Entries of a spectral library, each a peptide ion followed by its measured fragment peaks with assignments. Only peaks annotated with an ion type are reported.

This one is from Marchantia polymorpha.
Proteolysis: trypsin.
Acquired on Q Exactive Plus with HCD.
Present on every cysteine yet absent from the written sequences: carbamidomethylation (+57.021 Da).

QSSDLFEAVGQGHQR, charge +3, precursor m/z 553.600
- m/z 682.334 intensiteit 100 y6
- m/z 120.081 intensiteit 62 imm F
- m/z 497.254 intensiteit 35 y4
- m/z 175.118 intensiteit 34 y1
- m/z 781.405 intensiteit 29 y7
- m/z 101.071 intensiteit 26 a1
- m/z 401.129 intensiteit 26 b4-17
- m/z 852.444 intensiteit 25 y8
- m/z 102.055 intensiteit 23 imm E
- m/z 789.335 intensiteit 20 b7-18
- m/z 426.723 intensiteit 19 y8^2
- m/z 143.117 intensiteit 18 internal AV-28
- m/z 491.244 intensiteit 18 y9^2
- m/z 277.117 intensiteit 17 internal FE
- m/z 341.671 intensiteit 16 y6^2
- m/z 391.205 intensiteit 16 y7^2
- m/z 348.153 intensiteit 16 internal FEA
- m/z 513.227 intensiteit 16 b5-18
- m/z 981.475 intensiteit 15 y9
- m/z 625.309 intensiteit 15 y5
- m/z 860.369 intensiteit 14 b8-18
- m/z 547.595 intensiteit 14 p-18^3
- m/z 564.777 intensiteit 14 y10^2
- m/z 171.112 intensiteit 13 internal AV
- m/z 482.239 intensiteit 13 y9-18^2
- m/z 110.071 intensiteit 11 imm H
- m/z 188.102 intensiteit 11 a2
- m/z 201.085 intensiteit 10 internal EA
- m/z 660.298 intensiteit 10 b6-18
- m/z 303.178 intensiteit 9 y2
- m/z 440.233 intensiteit 9 y3
- m/z 186.087 intensiteit 9 internal GQ
- m/z 158.092 intensiteit 8 y1-17
- m/z 316.148 intensiteit 8 internal SDL
- m/z 249.123 intensiteit 7 internal FE-28
- m/z 261.158 intensiteit 7 internal LF
- m/z 665.304 intensiteit 7 y6-17
Chance of being right: 99%

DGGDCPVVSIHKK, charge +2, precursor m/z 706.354
- m/z 907.571 intensiteit 100 y8
- m/z 612.384 intensiteit 41 y5
- m/z 534.304 intensiteit 36 y9^2
- m/z 345.103 intensiteit 36 b4
- m/z 412.266 intensiteit 27 y3
- m/z 711.447 intensiteit 22 y6
- m/z 505.135 intensiteit 22 b5
- m/z 648.838 intensiteit 20 y12^2
- m/z 697.347 intensiteit 18 p-18^2
- m/z 129.102 intensiteit 17 y1-18
- m/z 110.071 intensiteit 16 imm H
- m/z 275.208 intensiteit 15 y2
- m/z 266.162 intensiteit 14 internal HK
- m/z 147.113 intensiteit 13 y1
- m/z 230.077 intensiteit 13 b3
- m/z 1067.611 intensiteit 12 y9
- m/z 133.043 intensiteit 12 imm C(cam)
- m/z 173.055 intensiteit 10 b2
- m/z 466.278 intensiteit 9 internal SIHK
- m/z 620.335 intensiteit 8 y11^2
- m/z 810.518 intensiteit 8 y7
- m/z 327.093 intensiteit 8 b4-18
- m/z 701.255 intensiteit 8 b7
- m/z 525.792 intensiteit 8 y9-17^2
- m/z 487.125 intensiteit 7 b5-18
- m/z 454.290 intensiteit 7 y8^2
- m/z 276.065 intensiteit 7 internal DC
- m/z 800.323 intensiteit 6 b8
- m/z 591.814 intensiteit 6 y10^2
- m/z 357.161 intensiteit 6 internal CPV
- m/z 338.182 intensiteit 6 internal SIH
- m/z 633.369 intensiteit 5 internal PVVSIH
- m/z 130.086 intensiteit 5 y1-17
- m/z 333.089 intensiteit 5 internal GDC
- m/z 456.228 intensiteit 4 internal CPVV
- m/z 1265.599 intensiteit 4 b12
- m/z 496.316 intensiteit 3 internal PVVSI
- m/z 889.565 intensiteit 3 y8-18
Chance of being right: 99%

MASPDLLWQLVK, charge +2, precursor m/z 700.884
- m/z 1111.644 intensiteit 100 y9
- m/z 203.084 intensiteit 94 b2
- m/z 556.326 intensiteit 93 y9^2
- m/z 175.089 intensiteit 91 a2
- m/z 673.399 intensiteit 85 y5
- m/z 786.483 intensiteit 64 y6
- m/z 290.115 intensiteit 63 b3
- m/z 1014.591 intensiteit 48 y8
- m/z 1198.675 intensiteit 48 y10
- m/z 147.112 intensiteit 48 y1
- m/z 899.568 intensiteit 47 y7
- m/z 104.053 intensiteit 43 imm M
- m/z 213.086 intensiteit 38 internal PD
- m/z 487.320 intensiteit 30 y4
- m/z 326.169 intensiteit 29 internal PDL
- m/z 300.117 intensiteit 27 internal SPD
- m/z 599.841 intensiteit 26 y10^2
- m/z 282.107 intensiteit 24 internal SPD-18
- m/z 359.263 intensiteit 22 y3
- m/z 246.180 intensiteit 22 y2
- m/z 185.091 intensiteit 20 internal SP
- m/z 1269.714 intensiteit 20 y11
- m/z 590.836 intensiteit 19 y10-18^2
- m/z 157.096 intensiteit 18 internal SP-28
- m/z 130.086 intensiteit 17 y1-17
- m/z 428.226 intensiteit 17 internal LWQ
- m/z 413.200 intensiteit 17 internal SPDL
- m/z 129.102 intensiteit 17 y1-18
- m/z 753.385 intensiteit 15 internal PDLLWQ
- m/z 439.254 intensiteit 13 internal PDLL
- m/z 159.075 intensiteit 13 internal AS
- m/z 315.142 intensiteit 12 internal WQ
- m/z 541.312 intensiteit 9 internal LLWQ
- m/z 625.327 intensiteit 8 internal PDLLW
- m/z 470.295 intensiteit 7 y4-17
- m/z 159.090 intensiteit 7 imm W
- m/z 262.120 intensiteit 6 a3
- m/z 615.278 intensiteit 5 b6
- m/z 101.071 intensiteit 5 imm Q
- m/z 547.317 intensiteit 4 y9-18^2
Chance of being right: 99%

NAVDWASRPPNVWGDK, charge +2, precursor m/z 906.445
- m/z 897.932 intensiteit 100 p-17^2
- m/z 706.856 intensiteit 91 y12^2
- m/z 186.087 intensiteit 86 b2
- m/z 900.432 intensiteit 83 b8
- m/z 912.455 intensiteit 79 y8
- m/z 897.445 intensiteit 68 p-18^2
- m/z 505.240 intensiteit 61 y4
- m/z 1527.715 intensiteit 56 y13
- m/z 129.102 intensiteit 55 y1-18
- m/z 319.161 intensiteit 49 y3
- m/z 285.155 intensiteit 48 b3
- m/z 147.113 intensiteit 48 y1
- m/z 1226.623 intensiteit 43 y11
- m/z 813.902 intensiteit 40 y14^2
- m/z 1307.634 intensiteit 37 b12
- m/z 1155.587 intensiteit 34 y10
- m/z 158.092 intensiteit 34 a2
- m/z 764.370 intensiteit 30 y13^2
- m/z 400.183 intensiteit 26 b4
- m/z 1412.704 intensiteit 26 y12
- m/z 159.091 intensiteit 24 imm W
- m/z 1493.717 intensiteit 24 b13
- m/z 849.418 intensiteit 21 y15^2
- m/z 130.086 intensiteit 20 y1-17
- m/z 262.139 intensiteit 18 y2
- m/z 1279.649 intensiteit 14 a12
- m/z 1208.582 intensiteit 14 b11
- m/z 894.441 intensiteit 11 y8-18
Chance of being right: 99%